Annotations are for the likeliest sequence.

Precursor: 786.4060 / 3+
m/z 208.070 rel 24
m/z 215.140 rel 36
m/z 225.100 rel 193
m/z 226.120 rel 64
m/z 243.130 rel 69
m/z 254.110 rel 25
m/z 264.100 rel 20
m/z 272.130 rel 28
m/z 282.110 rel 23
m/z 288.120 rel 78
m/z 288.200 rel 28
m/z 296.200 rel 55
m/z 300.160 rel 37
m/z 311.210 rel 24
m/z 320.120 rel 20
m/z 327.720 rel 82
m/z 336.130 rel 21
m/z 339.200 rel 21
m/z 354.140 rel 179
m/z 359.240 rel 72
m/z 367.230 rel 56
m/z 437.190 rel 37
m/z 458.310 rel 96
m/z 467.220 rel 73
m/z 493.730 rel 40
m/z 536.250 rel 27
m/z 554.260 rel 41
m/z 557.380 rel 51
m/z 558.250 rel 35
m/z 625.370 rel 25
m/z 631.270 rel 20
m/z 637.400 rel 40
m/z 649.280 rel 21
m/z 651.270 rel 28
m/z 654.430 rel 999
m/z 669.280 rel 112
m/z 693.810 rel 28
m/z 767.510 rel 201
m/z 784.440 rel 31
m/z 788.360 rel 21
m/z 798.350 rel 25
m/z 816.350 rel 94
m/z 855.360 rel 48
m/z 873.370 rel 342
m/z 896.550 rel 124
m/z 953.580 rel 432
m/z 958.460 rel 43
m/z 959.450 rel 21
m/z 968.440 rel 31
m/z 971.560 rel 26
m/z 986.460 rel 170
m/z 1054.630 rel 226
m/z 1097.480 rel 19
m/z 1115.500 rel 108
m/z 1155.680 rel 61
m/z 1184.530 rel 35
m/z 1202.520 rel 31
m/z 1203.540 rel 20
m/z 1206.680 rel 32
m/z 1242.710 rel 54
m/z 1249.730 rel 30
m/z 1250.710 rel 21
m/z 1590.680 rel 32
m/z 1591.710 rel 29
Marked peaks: 225.100 b2; 288.120 int(TGE); 288.200 y2; 327.720 y6^2+; 336.130 b3-H2O; 354.140 b3; 359.240 y3; 437.190 b8^2+; 458.310 y4; 467.220 b4; 493.730 b9^2+; 536.250 b5-H2O; 554.260 b5; 557.380 y5; 558.250 b10^2+; 637.400 y6-NH3; 651.270 b6-H2O; 654.430 y6; 669.280 b6; 693.810 b13-H2O^2+; 767.510 y7; 788.360 a7; 798.350 b7-H2O; 816.350 b7; 855.360 b8-H2O; 873.370 b8; 896.550 y8; 953.580 y9; 958.460 a9; 968.440 b9-H2O; 986.460 b9; 1054.630 y10; 1097.480 b10-H2O; 1115.500 b10; 1155.680 y11; 1184.530 b11-H2O; 1202.520 b11; 1242.710 y12; 1590.680 b15
Leading candidate: SHELSDFGLESTTGEIPVVAIR
Match confidence: confident
Mods: none
Calculated mass: 2356.1911 Da
Backbone bonds with an ion: 19 of 21
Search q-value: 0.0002
Source protein: Protein disulfide-isomerase A3 (Pdia3, P11598)
Residues: 308-329
Protein's organism: Rattus norvegicus
Neutral mass: 2356.196 Da
Specificity: one end was not made by the enzyme
Order taken from the database: S1-H2, I21-R22

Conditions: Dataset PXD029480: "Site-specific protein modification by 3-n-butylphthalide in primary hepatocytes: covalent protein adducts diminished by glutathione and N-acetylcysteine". The sample originates from Rattus norvegicus. The protease used was trypsin. Source instrument: Q Exactive HF-X.